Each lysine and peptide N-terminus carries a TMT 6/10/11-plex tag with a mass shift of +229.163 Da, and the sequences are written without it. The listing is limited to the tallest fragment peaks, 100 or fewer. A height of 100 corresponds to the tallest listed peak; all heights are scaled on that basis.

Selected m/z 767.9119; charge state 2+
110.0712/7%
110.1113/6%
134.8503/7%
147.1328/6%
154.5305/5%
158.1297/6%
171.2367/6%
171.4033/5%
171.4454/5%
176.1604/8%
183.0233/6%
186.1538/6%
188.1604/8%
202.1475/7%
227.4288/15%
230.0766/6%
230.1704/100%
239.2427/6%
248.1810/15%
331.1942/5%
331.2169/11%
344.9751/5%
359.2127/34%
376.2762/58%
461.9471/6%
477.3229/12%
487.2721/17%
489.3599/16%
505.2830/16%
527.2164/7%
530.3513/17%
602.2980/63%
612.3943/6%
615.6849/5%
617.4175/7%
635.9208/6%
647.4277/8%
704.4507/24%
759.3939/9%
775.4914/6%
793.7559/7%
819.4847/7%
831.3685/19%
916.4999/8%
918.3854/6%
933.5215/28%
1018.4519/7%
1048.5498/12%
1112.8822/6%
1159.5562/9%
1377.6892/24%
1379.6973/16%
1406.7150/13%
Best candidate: EQN(deam)NDSQLK (near certain)
Modifications: deamidation on N3
Formula: C58[13C]8H109N15[15N]2O24
Calculated mass: 1533.8040 Da
Share of listed intensity explained: 57%
Backbone bonds with an ion: 8 of 8
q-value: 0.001
Taxon: Homo sapiens
Order not shown by the fragments: none
Fragment ions: 376.2762 [y1], 489.3599 [y2], 617.4175 [y3], 704.4507 [y4], 819.4847 [y5], 933.5215 [y6], 1048.5498 [y7], 359.2127 [b1], 487.2721 [b2], 602.2980 [b3], 831.3685 [b5], 916.4999 [y6-NH3], 331.2169 [a1], 759.3939 [precursor-NH3++], 230.0766 [internal N(deam)N], 230.1704 [cleaved tag]

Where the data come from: The biological source of the sample is Homo sapiens. The sample: strain: HUDEP2; material: cells; mixed conditions: wild type and HBB knockout. The digesting enzyme was trypsin. Setup: LTQ Orbitrap, HCD.